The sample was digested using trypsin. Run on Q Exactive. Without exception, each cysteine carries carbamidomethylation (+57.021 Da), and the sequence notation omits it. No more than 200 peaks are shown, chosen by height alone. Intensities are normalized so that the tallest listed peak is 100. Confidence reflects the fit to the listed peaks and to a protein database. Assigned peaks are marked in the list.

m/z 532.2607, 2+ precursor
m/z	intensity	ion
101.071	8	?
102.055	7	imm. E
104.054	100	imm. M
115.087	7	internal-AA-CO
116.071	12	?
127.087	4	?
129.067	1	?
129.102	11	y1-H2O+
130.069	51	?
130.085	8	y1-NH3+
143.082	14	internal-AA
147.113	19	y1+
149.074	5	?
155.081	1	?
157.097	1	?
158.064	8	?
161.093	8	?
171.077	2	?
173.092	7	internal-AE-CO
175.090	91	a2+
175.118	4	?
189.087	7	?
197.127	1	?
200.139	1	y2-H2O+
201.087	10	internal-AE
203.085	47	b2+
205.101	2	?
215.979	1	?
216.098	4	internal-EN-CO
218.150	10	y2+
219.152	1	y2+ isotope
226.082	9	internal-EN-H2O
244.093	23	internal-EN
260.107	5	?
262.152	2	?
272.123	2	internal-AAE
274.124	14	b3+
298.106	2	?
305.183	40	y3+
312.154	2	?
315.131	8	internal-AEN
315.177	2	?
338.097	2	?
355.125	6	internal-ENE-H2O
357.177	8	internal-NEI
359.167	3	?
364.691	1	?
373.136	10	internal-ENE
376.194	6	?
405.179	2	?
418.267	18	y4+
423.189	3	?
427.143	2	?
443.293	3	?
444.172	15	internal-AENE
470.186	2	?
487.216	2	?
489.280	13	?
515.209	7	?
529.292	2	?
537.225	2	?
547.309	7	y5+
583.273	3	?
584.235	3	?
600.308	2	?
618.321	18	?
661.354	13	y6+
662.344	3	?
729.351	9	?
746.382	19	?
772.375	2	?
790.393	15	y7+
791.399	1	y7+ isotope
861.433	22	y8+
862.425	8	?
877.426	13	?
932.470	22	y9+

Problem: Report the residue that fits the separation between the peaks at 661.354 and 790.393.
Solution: The gap amounts to 129.039; the matching residue is glutamate (E) at residue mass 129.043.

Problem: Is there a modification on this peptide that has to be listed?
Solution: Nope.

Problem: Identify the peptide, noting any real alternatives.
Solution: MAAENEISAK
How sure: 0.99
Competing matches: nothing close
Likely also present: STMQELNSR (2+), giving 175.118: y1+, 189.087: b2+, 262.152: y2+, 376.194: y3+, 489.280: y4+, 618.321: y5+, 746.382: y6+, 877.426: y7+